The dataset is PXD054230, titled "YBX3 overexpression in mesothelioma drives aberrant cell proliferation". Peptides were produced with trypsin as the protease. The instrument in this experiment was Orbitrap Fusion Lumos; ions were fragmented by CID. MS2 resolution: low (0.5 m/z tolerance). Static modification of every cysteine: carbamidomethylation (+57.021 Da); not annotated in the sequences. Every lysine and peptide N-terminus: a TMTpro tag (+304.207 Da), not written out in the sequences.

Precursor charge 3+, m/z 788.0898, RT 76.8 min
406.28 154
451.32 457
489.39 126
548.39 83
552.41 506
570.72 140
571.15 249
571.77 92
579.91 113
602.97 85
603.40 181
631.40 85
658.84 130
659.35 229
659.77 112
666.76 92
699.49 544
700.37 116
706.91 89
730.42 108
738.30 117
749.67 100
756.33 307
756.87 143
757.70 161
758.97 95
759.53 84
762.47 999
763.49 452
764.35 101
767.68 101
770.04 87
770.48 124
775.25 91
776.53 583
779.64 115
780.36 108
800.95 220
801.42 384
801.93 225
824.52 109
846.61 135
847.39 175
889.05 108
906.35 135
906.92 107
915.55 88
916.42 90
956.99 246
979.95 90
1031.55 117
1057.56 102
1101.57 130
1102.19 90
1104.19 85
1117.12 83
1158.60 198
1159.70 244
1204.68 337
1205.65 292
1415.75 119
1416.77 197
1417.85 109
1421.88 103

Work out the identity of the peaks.
451.32: y1 +K | 552.41: y2 +T | 699.49: y3 +F | 846.61: y4 +F | 1204.68: y8 | 602.97: y8++ | 801.42: y12++ | 406.28: b1 +T | 631.40: b3 +PQ | 762.47: b4 +M | 1057.56: b7 +PPT | 1158.60: b8 +T | 579.91: b8++ | 758.97: b12++ | 915.55: y5-H2O | 700.37: y3 isotope | 763.49: b4 isotope | 1205.65: y8 isotope

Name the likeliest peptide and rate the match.
1. TPQMPPTTPSSSFFTK (confidence 99%)

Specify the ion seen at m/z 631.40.
What appears at m/z 631.40 is b3, namely the first 3 residues (TPQ), charge 1+.

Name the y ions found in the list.
y1, y2, y3, y4, y8 and y12.

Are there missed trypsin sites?
Count: 0.